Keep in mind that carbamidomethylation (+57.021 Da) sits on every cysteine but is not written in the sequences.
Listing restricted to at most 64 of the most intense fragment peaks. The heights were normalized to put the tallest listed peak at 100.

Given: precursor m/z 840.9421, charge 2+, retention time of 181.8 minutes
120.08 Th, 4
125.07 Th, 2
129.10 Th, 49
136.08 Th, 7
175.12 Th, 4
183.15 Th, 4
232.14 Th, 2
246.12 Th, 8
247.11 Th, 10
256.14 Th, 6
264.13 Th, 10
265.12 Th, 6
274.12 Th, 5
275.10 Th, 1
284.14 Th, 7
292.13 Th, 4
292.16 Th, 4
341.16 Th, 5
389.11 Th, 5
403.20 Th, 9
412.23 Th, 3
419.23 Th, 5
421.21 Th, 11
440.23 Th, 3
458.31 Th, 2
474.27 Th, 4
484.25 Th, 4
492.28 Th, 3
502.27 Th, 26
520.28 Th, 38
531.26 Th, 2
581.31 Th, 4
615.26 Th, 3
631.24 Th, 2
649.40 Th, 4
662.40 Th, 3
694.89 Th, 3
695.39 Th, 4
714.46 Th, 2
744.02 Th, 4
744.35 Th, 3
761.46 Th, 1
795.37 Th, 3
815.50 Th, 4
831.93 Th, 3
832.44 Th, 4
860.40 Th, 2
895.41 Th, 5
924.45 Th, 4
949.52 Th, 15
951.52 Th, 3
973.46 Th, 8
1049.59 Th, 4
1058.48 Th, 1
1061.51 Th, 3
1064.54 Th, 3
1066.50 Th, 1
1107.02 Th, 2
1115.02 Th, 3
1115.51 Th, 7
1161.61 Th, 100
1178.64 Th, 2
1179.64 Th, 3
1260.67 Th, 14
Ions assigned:
1161.61,y11
520.28,b4
502.27,b4-H2O
949.52,y9
1260.67,y12
421.21,b3
403.20,b3-H2O
136.08,imm. Y
265.12,a2
832.44,parent-H2O(2+) iso1
120.08,imm. F
581.31,y11(2+)
175.12,y1
695.39,y13(2+) iso1
292.16,int(YK)
492.28,a4
1064.54,y10
831.93,parent-H2O(2+)
694.89,y13(2+)
662.40,y6
232.14,y2
458.31,y4
275.10,b2-H2O
761.46,y7
Assignment: EYKVPDGMVGFIIGR [firm, 99%]
PTMs: none; Calculated mass: 1679.8705 Da; Explained intensity: 57%; Cleavages seen: 10 of 14; Source protein: Far upstream element-binding protein 1 (FUBP1, Q96AE4); Species: Homo sapiens; Observed mass: 1679.870 Da; Stretches of unproven order: E1-Y2, G7-M8, G10-F11

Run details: Taxonomy: Homo sapiens. Recorded for this sample: strain: K562; treatment: none (nuclear proteome); extract: nuclear extract, FASP digest; method: label-free, UPS2 spike-in. Method used for fragmentation: HCD.